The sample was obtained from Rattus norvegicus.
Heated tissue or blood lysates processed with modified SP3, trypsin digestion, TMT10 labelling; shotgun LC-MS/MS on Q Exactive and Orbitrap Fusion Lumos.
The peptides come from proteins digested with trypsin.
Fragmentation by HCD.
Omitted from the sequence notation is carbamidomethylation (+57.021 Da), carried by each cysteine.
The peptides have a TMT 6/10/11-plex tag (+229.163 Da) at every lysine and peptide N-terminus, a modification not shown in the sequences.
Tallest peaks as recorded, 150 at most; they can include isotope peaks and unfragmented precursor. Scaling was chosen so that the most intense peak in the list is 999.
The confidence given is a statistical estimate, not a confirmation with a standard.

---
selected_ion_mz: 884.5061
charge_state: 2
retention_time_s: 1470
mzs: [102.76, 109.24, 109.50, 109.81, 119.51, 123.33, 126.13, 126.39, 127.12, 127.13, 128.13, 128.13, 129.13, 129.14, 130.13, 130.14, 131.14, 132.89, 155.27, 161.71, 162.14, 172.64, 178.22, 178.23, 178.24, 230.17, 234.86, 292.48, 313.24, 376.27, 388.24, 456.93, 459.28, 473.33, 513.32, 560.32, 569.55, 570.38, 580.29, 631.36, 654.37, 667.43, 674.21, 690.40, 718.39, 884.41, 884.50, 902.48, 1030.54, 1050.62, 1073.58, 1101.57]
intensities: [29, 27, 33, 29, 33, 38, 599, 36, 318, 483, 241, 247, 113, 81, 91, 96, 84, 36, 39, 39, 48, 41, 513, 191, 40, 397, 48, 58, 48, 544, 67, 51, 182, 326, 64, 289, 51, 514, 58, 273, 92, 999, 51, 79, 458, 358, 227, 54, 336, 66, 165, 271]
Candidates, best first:
  TGATASPSAGAPPPK | firm, 99%
PTMs: only the fixed ones; Mass error: +2.5 ppm; Matched intensity: 78%; From protein: A-kinase anchor protein 1, mitochondrial (Akap1, O88884); Protein positions: 370-384; Protein's organism: Rattus norvegicus; Precursor neutral mass: 1766.998 Da
Peaks accounted for: 376.27 y1; 473.33 y2; 570.38 y3; 667.43 y4; 388.24 b2; 459.28 b3; 560.32 b4; 631.36 b5; 718.39 b6; 902.48 b8; 1030.54 b10; 1101.57 b11; 690.40 a6; 1073.58 a11; 884.50 precursor^2+; 230.17 cleaved tag; 126.13 reporter; 127.12 reporter; 127.13 reporter; 128.13 reporter; 128.13 reporter; 129.13 reporter; 129.14 reporter; 130.13 reporter; 130.14 reporter; 131.14 reporter